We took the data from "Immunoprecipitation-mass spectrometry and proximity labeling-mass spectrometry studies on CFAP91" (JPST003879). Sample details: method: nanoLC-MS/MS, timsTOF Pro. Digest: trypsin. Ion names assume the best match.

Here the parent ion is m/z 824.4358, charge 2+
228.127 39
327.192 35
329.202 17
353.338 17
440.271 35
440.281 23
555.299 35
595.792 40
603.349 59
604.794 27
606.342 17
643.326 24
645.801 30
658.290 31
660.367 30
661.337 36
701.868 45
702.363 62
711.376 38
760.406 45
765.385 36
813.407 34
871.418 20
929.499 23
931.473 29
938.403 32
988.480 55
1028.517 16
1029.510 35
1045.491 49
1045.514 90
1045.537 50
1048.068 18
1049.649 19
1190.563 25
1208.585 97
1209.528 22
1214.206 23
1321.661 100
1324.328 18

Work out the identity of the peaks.
y5 (555.299); y6 (702.363); y8 (931.473); y9 (988.480); y10 (1045.514); y11 (1208.585); y11(2+) (604.794); y12 (1321.661); y12(2+) (661.337); y14(2+) (760.406); b4 (440.281); b5 (603.349); b6 (660.367); y7-NH3 (813.407); y11-H2O (1190.563); y11-H2O(2+) (595.792); y13-H2O(2+) (701.868)

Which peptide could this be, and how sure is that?
(+57.02)-AVVIYGGTQFGHSVR, probability 85%; or none of these, probability 15%

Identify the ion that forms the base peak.
Assignment for m/z 1321.661: y12, i.e. the last 12 residues (IYGGTQFGHSVR), charge 1+.